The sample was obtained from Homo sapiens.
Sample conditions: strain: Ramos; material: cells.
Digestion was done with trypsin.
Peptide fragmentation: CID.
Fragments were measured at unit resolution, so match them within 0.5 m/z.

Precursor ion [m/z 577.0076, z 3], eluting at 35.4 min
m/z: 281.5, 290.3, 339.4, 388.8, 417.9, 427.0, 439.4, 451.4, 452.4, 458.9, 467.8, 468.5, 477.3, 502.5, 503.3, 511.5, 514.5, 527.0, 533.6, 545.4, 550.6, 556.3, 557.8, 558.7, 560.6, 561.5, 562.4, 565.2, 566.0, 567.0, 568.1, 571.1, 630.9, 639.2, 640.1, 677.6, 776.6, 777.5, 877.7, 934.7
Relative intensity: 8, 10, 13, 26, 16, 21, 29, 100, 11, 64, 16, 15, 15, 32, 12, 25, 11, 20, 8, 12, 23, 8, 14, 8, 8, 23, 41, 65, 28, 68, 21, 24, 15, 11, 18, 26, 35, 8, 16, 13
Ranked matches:
* [TMTpro]-SVSVVTGSEQK[TMTpro] - near certain, 99%
Formula: C62[13C]14H131N15[15N]4O25 | Monoisotopic mass: 1727.9915 Da | Mass error: +5.5 ppm | Intensity explained: 64% | Bonds covered: 6 of 10 | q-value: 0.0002 | Protein match: Centrosomal protein of 131 kDa (CEP131, Q9UPN4) | Taxon: Homo sapiens | Measured neutral mass: 1728.001 Da
Marked peaks:
| m/z | ion |
|---|---|
| 451.4 | y1 |
| 427.0 | y5²⁺ |
| 477.3 | y6²⁺ |
| 527.0 | y7²⁺ |
| 677.6 | b4 |
| 776.6 | b5 |
| 388.8 | b5²⁺ |
| 877.7 | b6 |
| 439.4 | b6²⁺ |
| 934.7 | b7 |
| 467.8 | b7²⁺ |
| 511.5 | b8²⁺ |
| 640.1 | b10²⁺ |
| 562.4 | y2-NH3 |
| 458.9 | b7-H2O²⁺ |
| 502.5 | b8-H2O²⁺ |
| 567.0 | b9-H2O²⁺ |
| 630.9 | b10-H2O²⁺ |
| 452.4 | y1+i |
| 777.5 | b5+i |